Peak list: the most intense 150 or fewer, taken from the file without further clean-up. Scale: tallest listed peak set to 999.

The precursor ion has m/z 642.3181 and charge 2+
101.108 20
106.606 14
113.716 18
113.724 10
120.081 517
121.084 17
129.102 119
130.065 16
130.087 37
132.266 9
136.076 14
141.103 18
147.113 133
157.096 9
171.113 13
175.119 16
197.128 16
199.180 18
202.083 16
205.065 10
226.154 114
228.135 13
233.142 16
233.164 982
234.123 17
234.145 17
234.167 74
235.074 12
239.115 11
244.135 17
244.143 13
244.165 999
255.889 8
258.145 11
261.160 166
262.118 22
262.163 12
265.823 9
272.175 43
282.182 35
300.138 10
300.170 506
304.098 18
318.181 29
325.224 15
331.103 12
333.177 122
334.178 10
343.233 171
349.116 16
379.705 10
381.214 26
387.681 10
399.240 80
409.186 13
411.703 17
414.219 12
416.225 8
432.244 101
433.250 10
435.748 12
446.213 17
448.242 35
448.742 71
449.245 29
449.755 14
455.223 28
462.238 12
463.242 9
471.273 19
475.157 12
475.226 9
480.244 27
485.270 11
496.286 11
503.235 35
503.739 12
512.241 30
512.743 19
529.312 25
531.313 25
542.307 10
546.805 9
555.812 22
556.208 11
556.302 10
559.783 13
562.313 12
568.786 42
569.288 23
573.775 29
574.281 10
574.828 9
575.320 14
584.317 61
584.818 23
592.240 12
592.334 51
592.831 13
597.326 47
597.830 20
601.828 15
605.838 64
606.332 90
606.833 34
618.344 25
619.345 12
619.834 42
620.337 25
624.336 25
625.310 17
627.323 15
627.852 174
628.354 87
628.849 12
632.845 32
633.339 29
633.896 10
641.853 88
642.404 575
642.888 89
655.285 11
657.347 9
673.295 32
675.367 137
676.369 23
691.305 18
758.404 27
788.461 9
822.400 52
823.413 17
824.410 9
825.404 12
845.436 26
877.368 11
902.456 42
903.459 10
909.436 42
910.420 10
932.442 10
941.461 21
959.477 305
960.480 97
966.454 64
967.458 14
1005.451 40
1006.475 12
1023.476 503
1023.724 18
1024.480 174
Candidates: {"FIGGSM[Oxidation]GSVVGEK": 0.99}
Elemental formula: C55H90N14O19S
Calculated monoisotopic mass: 1282.6227 Da
Precursor error: -0.8 ppm
Stretches of unproven order: G11-E12
Identified fragments:
233.164  a2
120.081  imm. F
300.170  b3-H2O
1023.476  y11
959.477  y11-CH4SO
1024.480  y11 M+1
261.160  b2
675.367  y7
147.113  y1
333.177  y3
129.102  y1-H2O
432.244  y4
960.480  y11-CH4SO M+1
234.167  a2 M+1
966.454  y10
822.400  y8
909.436  y9
568.786  y12 2+
902.456  y10-CH4SO
130.087  y1-NH3
503.235  y11-H2O 2+
512.241  y11 2+
318.181  b3
455.223  y9 2+
758.404  y8-CH4SO
480.244  y11-CH4SO 2+
845.436  y9-CH4SO
531.313  y5
618.344  y6
569.288  y12 2+ M+1
676.369  y7 M+1
101.108  imm. K
512.743  y11 2+ M+1
411.703  y8 2+
446.213  y9-H2O 2+
121.084  imm. F M+1
202.083  int(GGS)
349.116  int(GGSM[Oxidation])
967.458  y10 M+1
171.113  int(IG)
559.783  y12-H2O 2+
228.135  int(IGG)
235.074  int(SM[Oxidation])
619.345  y6 M+1
503.739  y11-H2O 2+ M+1
262.163  b2 M+1
462.238  b5
258.145  y2-H2O
205.065  int(M[Oxidation]G)
433.250  y4 M+1
379.705  y8-CH4SO 2+
903.459  y10-CH4SO M+1
334.178  y3 M+1
157.096  int(VG)

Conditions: Organism of origin: Maribacter sp. MAR_2009_72. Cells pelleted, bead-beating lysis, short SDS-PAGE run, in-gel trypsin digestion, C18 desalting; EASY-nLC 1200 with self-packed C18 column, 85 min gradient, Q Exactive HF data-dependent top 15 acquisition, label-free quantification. Sample conditions: strain: MAR_2009_72 (DSM 29384); material: cells; medium: HaHa_100V with 0.3 g/L casamino acids; treatment: galactose; dose: 2 g/L; time: harvest at OD600 0.25. The protease used was trypsin. Measured on Q Exactive HF (HCD).